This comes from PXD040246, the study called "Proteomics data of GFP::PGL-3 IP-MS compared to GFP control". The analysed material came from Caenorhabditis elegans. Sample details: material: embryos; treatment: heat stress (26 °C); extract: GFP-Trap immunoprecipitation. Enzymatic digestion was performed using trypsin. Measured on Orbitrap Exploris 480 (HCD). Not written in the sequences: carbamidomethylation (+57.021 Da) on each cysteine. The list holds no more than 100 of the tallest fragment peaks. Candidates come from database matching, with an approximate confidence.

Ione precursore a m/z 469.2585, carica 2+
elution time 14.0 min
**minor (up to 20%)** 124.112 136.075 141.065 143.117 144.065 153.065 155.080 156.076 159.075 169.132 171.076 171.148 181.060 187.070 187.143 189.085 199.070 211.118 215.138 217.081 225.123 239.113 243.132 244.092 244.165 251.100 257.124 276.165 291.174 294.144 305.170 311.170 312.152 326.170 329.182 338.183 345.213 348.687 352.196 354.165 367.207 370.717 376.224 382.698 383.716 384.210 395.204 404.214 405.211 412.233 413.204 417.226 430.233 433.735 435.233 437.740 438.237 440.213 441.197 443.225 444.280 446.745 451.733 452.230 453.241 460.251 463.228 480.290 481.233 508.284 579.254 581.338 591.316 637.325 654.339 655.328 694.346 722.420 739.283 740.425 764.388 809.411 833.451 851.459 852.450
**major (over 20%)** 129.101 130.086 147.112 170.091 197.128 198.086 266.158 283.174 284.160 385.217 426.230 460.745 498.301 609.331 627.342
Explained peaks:
147.112 → y1
244.165 → y2
345.213 → y3
444.280 → y4
581.338 → y5
291.174 → y5^2+
376.224 → y7^2+
433.735 → y8^2+
187.070 → b2
244.092 → b3
694.346 → b7
129.101 → y1-H2O
130.086 → y1-NH3
159.075 → a2
460.251 → precursor-H2O^2+
460.745 → precursor-NH3^2+
Potential peptides:
1. ADGLHVTPK (good, 90%)
Calculated monoisotopic mass: 936.5029 Da
Precursor mass error: -0.5 ppm
Intensity explained: 14%
Protein match: Inositol-3-phosphate synthase (inos-1, G5ED01)
Position in protein: 42-50
Organism: Caenorhabditis elegans
Residues the ladder does not order: none